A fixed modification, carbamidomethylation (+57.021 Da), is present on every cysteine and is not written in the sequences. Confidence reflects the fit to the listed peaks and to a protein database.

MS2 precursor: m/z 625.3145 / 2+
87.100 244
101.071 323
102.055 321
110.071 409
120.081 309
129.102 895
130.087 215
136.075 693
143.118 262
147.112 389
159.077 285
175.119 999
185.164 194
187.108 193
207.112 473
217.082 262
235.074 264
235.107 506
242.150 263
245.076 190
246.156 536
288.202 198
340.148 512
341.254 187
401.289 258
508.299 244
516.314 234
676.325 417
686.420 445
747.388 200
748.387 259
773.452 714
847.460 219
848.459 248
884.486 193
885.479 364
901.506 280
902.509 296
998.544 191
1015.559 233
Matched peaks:
* 175.119 = y1+ +R
* 288.202 = y2+ +I
* 401.289 = y3+ +I
* 516.314 = y4+ +D
* 686.420 = y6+ +GL
* 773.452 = y7+ +S
* 901.506 = y8+ +Q
* 1015.559 = y9+ +N
* 235.074 = b2+ +M(ox)S
* 884.486 = y8-NH3+
* 101.071 = immonium Q
* 902.509 = y8+ isotope
Candidate sequences:
#1 M(ox)SNQSGLDIIR, 0.99
Molecular formula: C50H88N16O19S | Error: +1.0 ppm | Intensity explained: 32% | Bond coverage: 8 of 10 | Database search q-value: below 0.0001 | Order not fixed by the main ion series: M1-S2, G6-L7

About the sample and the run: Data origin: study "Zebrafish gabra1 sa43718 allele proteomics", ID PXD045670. Source organism: Danio rerio. The sample: material: whole brain homogenate. Peptides were produced with trypsin as the protease. MS instrument: Q Exactive.